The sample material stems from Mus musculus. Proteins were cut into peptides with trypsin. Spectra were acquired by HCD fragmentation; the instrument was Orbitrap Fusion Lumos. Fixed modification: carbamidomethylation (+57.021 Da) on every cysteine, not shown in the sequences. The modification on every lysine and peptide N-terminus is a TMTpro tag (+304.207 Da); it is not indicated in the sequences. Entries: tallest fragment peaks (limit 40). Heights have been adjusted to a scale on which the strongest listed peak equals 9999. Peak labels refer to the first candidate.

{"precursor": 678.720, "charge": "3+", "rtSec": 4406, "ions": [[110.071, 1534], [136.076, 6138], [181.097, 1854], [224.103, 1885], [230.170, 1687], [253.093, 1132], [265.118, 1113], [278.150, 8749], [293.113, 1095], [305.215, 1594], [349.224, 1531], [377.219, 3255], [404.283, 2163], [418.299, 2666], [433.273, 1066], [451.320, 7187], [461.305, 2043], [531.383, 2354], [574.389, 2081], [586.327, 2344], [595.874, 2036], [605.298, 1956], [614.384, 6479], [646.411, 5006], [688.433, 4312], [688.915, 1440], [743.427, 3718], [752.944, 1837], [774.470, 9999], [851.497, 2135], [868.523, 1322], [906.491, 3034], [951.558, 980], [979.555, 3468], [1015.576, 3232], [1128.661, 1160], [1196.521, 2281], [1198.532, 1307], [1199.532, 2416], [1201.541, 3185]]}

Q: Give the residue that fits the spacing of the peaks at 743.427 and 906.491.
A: The distance between the peaks is 163.064, which fits the residue mass of tyrosine (Y), 163.063.

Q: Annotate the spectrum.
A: {"y1": 451.320, "y2": 614.384, "y3": 743.427, "y4": 906.491, "b1": 418.299, "b2": 531.383, "b3": 646.411, "b4": 774.470, "b7": 1015.576, "b8": 1128.661, "int(YE-CO)": 265.118, "int(YE)": 293.113, "Imm-Y": 136.076, "tag ion": 305.215}

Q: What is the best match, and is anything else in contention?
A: LLDQPSGLYEYK
Confidence in the match: 0.99

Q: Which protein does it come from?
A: Phosphatidylcholine transfer protein (Pctp, P53808), residues 44 to 55.

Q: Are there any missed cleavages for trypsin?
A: No site was missed.

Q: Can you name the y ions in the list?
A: y1, y2, y3 and y4.